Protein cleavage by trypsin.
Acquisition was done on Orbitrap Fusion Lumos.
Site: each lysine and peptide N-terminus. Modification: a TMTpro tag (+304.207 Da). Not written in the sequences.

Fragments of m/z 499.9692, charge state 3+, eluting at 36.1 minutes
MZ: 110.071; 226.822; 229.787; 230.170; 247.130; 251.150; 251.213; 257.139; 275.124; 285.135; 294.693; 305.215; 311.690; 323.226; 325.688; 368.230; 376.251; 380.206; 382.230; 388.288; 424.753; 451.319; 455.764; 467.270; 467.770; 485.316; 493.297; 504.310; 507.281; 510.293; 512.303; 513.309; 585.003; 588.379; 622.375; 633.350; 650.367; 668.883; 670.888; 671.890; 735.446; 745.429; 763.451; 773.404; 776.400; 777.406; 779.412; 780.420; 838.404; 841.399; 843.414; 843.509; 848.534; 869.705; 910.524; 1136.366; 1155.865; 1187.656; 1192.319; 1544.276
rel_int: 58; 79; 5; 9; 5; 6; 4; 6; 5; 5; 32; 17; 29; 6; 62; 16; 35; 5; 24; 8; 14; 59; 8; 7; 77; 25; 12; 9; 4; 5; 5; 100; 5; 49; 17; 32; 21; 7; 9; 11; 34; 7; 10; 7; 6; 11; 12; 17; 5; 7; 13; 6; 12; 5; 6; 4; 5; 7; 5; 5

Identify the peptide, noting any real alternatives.
AHHLFHK, 0.99

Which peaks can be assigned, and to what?
y1+ = 451.319; y2+ = 588.379; y2++ = 294.693; y3+ = 735.446; y3++ = 368.230; y4+ = 848.534; y5++ = 493.297; b1+ = 376.251; b2+ = 513.309; b3+ = 650.367; b3++ = 325.688; b4+ = 763.451; b4++ = 382.230; b5+ = 910.524; b5++ = 455.764; a2+ = 485.316; a3+ = 622.375; internal-HH-CO = 247.130; internal-HL = 251.150; internal-FH-CO = 257.139; internal-HH = 275.124; internal-FH = 285.135; immonium H = 110.071; whole tag = 305.215

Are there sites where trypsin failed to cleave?
None present.

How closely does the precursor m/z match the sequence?
The expected m/z is 499.9693, making the error -0.3 ppm.

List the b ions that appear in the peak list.
b1, b2, b3, b4 and b5.